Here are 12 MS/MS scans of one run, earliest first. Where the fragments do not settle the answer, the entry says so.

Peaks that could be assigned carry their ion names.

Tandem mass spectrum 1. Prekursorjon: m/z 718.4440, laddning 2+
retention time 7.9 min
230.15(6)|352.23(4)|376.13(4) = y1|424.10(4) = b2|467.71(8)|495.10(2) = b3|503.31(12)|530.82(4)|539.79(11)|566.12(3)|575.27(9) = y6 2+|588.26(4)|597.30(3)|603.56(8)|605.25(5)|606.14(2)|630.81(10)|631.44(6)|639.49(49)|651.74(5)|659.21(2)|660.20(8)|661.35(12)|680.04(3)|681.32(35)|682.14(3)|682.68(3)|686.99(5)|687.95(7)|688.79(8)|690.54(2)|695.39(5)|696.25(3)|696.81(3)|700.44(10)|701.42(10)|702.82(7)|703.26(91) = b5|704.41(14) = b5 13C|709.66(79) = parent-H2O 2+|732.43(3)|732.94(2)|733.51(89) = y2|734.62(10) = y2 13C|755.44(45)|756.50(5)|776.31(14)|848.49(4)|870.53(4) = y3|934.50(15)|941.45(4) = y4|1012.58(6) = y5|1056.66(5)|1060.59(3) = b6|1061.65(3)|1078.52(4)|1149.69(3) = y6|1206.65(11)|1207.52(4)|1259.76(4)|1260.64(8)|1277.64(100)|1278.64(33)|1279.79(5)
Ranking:
* (+229.16)-GHAADK(+229.16)K(+229.16) with a sodium ion in place of a proton (+21.982 Da); the site is not settled	90%

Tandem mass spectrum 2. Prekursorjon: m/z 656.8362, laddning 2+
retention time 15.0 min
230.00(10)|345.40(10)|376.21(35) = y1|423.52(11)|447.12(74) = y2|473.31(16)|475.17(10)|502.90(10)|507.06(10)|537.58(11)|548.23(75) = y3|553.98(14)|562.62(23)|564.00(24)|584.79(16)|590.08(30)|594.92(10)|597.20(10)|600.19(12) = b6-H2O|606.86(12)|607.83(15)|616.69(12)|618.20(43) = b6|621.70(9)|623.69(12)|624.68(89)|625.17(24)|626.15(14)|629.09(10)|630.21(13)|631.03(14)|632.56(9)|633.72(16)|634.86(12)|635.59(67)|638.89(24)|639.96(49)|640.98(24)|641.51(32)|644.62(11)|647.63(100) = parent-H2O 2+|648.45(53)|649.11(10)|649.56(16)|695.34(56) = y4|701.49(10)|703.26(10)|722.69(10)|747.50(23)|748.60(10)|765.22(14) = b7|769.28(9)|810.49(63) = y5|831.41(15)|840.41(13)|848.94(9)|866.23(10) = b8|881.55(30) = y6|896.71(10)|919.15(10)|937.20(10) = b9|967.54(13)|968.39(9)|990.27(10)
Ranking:
* TSQDADFTAK(+229.16)	99%

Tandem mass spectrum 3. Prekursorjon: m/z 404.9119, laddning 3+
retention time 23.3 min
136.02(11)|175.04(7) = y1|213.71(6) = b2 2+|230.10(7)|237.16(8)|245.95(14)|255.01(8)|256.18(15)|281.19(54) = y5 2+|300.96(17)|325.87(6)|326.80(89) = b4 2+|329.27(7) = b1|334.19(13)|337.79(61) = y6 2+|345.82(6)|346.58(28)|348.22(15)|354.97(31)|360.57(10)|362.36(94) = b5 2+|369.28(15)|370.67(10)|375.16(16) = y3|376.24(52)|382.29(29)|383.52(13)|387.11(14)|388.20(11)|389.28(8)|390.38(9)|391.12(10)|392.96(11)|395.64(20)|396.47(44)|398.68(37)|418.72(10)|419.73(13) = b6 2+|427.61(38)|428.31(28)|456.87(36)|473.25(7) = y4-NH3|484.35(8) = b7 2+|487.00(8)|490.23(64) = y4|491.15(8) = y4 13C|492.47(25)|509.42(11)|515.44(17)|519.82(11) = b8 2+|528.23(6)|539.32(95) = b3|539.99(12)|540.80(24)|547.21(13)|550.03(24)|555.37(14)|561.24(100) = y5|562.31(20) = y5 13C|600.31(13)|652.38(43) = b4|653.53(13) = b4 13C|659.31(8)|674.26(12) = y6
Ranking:
* (+229.16)-VPIIADEAR	99%

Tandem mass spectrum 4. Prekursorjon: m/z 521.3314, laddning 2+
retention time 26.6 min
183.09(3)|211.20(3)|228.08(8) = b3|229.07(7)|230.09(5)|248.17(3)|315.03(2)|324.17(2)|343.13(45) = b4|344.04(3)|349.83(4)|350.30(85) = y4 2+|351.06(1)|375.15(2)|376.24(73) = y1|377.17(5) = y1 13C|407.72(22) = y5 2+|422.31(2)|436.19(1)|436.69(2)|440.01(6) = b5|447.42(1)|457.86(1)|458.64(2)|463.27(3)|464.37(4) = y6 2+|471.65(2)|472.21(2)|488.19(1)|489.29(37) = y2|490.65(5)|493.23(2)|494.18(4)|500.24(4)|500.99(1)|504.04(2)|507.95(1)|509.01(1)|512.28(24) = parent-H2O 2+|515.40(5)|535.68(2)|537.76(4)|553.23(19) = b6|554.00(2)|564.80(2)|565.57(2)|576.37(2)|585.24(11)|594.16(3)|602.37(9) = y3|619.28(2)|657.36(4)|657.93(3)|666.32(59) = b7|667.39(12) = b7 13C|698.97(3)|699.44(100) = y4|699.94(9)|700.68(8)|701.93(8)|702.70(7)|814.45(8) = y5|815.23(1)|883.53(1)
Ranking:
* GGLDPLLK(+229.16)	99%

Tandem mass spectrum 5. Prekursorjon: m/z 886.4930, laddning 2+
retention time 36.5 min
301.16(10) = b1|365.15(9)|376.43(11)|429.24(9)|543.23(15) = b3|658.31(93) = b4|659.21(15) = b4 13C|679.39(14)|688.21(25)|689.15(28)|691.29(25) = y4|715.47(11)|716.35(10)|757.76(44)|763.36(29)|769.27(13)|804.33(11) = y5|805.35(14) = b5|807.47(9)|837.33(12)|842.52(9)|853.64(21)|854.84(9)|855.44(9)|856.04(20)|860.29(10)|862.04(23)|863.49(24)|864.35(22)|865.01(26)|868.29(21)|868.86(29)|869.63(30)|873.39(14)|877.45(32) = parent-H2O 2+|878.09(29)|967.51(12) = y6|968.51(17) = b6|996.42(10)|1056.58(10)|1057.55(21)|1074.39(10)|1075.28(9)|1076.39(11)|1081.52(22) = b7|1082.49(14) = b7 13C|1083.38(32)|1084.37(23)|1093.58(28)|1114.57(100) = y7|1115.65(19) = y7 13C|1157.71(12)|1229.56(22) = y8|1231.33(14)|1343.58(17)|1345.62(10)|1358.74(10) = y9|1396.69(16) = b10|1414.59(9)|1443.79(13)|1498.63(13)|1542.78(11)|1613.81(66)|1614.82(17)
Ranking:
* (+229.16)-AIEN(+0.98)FYISNNK(+229.16)	99%

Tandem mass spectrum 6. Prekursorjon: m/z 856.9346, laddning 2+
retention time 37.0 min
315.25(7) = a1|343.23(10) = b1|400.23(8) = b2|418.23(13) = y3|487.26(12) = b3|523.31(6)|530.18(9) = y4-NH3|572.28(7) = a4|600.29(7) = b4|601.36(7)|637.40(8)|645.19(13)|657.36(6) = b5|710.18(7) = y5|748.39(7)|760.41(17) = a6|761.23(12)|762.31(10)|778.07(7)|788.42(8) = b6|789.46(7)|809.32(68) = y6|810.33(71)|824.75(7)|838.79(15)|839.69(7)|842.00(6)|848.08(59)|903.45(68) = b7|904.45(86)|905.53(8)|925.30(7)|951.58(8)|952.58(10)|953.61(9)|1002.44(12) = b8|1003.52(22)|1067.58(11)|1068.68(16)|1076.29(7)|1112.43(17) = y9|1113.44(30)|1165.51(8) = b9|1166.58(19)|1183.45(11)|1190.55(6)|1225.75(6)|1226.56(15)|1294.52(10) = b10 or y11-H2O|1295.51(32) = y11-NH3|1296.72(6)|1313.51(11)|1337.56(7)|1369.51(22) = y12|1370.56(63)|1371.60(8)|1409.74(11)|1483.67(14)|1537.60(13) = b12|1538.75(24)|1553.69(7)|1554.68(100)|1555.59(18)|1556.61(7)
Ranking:
* (+229.16)-IGSLGMDVYENER at M+1	85%
* (+229.16)-IGSLGMDVYEN(+0.98)ER	10%

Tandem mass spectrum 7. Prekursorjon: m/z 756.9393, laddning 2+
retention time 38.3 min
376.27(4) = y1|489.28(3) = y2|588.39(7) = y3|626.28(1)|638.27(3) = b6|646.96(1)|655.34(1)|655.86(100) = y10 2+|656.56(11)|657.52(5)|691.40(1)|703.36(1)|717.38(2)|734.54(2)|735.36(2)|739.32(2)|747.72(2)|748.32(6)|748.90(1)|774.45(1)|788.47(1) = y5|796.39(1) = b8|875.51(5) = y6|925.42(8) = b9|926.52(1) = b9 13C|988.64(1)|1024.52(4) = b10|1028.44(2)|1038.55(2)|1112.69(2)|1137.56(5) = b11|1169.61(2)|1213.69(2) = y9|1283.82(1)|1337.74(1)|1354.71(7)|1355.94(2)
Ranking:
* MAPPQISAEVLK(+229.16)	99%

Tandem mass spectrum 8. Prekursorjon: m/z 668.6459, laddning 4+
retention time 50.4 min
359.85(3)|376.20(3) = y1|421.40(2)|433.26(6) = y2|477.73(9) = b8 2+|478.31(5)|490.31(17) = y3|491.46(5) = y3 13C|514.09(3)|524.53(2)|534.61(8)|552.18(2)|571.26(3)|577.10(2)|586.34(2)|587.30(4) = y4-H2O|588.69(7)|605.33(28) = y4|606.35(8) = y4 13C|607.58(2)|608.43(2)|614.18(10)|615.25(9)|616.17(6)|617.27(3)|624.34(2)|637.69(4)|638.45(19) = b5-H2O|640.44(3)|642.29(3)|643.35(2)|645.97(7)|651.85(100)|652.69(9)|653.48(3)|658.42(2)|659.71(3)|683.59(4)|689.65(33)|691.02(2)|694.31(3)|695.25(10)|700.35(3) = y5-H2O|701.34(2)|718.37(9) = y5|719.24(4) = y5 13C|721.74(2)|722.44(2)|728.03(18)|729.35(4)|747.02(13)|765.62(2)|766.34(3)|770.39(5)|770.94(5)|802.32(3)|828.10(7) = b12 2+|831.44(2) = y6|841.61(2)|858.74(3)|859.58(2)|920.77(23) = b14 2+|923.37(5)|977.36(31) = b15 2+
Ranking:
* (+229.16)-AVAGQANLLDK(+229.16)DGQIIDGGK(+229.16) at M+1	98%

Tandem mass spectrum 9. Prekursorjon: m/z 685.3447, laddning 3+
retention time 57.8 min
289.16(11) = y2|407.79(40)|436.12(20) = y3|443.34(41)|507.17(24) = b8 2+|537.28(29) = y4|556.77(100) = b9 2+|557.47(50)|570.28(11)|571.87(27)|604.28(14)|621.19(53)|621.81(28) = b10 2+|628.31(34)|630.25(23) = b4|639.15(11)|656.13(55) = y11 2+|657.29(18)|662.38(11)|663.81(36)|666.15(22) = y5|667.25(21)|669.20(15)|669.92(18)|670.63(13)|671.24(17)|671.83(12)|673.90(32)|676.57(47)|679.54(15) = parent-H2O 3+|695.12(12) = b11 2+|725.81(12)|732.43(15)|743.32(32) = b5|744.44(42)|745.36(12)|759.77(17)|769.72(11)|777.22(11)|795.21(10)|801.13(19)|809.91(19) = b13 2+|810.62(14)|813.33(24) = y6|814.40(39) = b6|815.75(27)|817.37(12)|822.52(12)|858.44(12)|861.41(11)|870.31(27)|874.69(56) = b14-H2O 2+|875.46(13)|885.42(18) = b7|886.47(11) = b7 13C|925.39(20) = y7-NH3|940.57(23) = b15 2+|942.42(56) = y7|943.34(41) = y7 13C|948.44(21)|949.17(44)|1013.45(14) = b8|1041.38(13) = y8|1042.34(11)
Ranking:
* (+229.16)-N(+0.98)GNNLAAQVEFETFNR	65%
* (+229.16)-NGN(+0.98)NLAAQVEFETFNR	15%
* (+229.16)-NGNN(+0.98)LAAQVEFETFNR	15%

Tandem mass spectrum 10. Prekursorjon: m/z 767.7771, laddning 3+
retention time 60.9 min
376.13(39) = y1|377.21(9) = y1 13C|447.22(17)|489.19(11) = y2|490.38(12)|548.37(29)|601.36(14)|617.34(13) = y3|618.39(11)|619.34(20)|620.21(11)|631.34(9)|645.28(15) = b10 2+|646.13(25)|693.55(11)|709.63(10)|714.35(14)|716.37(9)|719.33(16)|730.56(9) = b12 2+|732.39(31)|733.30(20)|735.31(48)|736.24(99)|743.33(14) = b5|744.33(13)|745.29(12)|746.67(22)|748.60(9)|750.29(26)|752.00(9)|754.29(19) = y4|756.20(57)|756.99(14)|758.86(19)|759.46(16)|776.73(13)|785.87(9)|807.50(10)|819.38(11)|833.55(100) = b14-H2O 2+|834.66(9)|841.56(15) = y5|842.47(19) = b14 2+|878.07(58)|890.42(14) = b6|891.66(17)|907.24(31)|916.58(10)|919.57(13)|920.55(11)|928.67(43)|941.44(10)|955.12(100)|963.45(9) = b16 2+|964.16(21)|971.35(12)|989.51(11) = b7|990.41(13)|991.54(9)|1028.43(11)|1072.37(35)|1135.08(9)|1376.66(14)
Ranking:
* (+229.16)-AAEELFVTQAAVSHQIK(+229.16) at M+1	85%
* another sequence or form	15%

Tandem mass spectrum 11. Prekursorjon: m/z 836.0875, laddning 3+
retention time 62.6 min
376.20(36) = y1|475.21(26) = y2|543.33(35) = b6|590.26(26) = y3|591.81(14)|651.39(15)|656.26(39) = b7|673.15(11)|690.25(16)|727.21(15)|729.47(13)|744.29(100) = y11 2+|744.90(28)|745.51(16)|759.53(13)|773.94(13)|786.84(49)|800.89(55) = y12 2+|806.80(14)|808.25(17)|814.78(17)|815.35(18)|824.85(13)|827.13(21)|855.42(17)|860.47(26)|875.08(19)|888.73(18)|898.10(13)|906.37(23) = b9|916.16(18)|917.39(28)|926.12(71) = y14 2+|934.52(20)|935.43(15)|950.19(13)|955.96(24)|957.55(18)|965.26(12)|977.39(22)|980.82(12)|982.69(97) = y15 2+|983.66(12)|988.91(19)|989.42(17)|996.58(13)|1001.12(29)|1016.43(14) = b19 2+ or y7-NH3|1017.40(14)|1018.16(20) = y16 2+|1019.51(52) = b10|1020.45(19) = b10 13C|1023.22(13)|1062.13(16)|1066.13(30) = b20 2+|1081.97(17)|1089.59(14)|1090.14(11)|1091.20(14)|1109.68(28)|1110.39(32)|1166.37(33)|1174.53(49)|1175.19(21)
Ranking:
* EGADVAISYLPVEEEDAQDVK(+229.16)	90%

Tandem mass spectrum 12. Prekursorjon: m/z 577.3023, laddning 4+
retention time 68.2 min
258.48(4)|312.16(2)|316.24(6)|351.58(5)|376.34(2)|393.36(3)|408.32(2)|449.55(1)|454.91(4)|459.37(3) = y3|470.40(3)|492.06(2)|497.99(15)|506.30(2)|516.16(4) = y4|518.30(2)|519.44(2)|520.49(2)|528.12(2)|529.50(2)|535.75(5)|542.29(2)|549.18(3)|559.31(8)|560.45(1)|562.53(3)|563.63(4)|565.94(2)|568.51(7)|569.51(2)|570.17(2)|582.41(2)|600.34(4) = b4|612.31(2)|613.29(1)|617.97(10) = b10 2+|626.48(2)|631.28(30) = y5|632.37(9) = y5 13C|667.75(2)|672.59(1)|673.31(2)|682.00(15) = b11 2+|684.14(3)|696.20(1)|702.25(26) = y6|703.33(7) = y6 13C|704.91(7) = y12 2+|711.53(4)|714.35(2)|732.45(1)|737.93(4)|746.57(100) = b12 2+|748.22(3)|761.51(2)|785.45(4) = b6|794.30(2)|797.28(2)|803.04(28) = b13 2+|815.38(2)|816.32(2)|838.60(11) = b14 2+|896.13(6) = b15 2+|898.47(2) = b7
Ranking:
* (+229.16)-AAIDNAIHQAQELAN(+0.98)GFHR	98%

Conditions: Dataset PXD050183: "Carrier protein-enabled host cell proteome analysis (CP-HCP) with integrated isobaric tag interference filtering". The sample derives from Escherichia coli. DH5-alpha E. coli grown in LB, lysed, trypsin-digested, TMT-labelled and multiplexed with varying carrier proteome and BSA; analysed on Orbitrap Fusion by data-dependent MS2 or SPS-MS3 with real-time search. Sample conditions: strain: DH5-alpha; material: cell lysate digest; medium: LB broth. Proteins were subjected to digestion with trypsin. Tandem mass spectra were obtained on Orbitrap Fusion by means of CID fragmentation. Fragment tolerance: 0.5 m/z.